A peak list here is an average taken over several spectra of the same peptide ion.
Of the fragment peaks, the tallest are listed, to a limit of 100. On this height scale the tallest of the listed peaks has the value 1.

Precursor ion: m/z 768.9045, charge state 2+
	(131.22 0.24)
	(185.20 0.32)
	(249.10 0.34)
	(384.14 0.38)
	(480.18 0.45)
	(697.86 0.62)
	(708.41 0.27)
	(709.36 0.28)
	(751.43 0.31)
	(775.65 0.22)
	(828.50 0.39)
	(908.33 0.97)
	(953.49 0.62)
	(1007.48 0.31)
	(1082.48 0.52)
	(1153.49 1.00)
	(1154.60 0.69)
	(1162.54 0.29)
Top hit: AALQAEVHNLDVEK
Chance of being right: 90%
Modifications: none; Chemical formula: C66H109N19O23; Calculated monoisotopic mass: 1535.7944 Da; Order taken from the database: L3-Q4, V7-D11, V12-K14
Peak identities: 1153.49 y10 | 1154.60 y10 13C | 953.49 y8 | 697.86 y12(2+) | 1082.48 y9 | 384.14 b4 | 1162.54 b11

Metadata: Species: Zea mays. Ion dissociation was performed by HCD. MS2 resolution: low (0.5 m/z tolerance).